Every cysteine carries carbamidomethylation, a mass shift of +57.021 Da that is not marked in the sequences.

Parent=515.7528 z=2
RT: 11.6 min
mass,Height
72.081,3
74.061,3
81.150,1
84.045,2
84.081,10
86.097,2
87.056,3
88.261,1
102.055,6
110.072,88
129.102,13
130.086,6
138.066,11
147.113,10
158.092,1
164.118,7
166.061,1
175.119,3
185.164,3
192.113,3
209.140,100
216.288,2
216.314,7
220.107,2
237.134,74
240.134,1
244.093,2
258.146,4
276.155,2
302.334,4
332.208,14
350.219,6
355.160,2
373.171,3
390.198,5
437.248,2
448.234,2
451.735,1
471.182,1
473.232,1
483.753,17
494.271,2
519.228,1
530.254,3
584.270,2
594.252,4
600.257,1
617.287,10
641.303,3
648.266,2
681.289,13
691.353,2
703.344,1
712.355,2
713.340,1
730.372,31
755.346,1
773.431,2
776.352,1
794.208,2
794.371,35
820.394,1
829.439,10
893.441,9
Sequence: HVISGM[Oxidation]NEK
ID confidence: almost certain, 99%
Not ruled out: nothing close
PTMs: oxidation on M6; Calculated mass: 1029.4913 Da; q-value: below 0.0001; Observed mass: 1029.491 Da; Order taken from the database: none
Identified fragments: y1 147.113, y2 276.155, y3 390.198, y5 594.252, y6 681.289, y7 794.371, y8 893.441, b2 237.134, b3 350.219, b4 437.248, b5 494.271, b6 641.303, b7 755.346, y1-H2O 129.102, y1-NH3 130.086, y2-H2O 258.146, y3-NH3 373.171, y4-CH4SO 473.232, y4-H2O 519.228, y5-CH4SO 530.254, y6-CH4SO 617.287, y7-CH4SO 730.372, y7-H2O 776.352, y8-CH4SO 829.439, b3-H2O 332.208, b7-CH4SO 691.353, b8-CH4SO 820.394, a2 209.140, precursor-CH4SO 2+ 483.753, internal NE 244.093, immonium V 72.081, immonium E-H2O 84.045, immonium K-NH3 84.081, immonium L/I 86.097, immonium N 87.056, immonium E 102.055, immonium H 110.072

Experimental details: Source species: Giardia duodenalis assemblage B. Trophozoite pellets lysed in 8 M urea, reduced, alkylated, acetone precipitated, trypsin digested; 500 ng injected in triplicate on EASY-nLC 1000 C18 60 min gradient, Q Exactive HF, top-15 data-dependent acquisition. Sample conditions: strain: WBC6; material: trophozoites; genotype: wild type (untransfected); medium: modified TYI-S-33. Proteins were cut into peptides with trypsin. The fragmentation method was HCD, and the measurements were made on Q Exactive HF.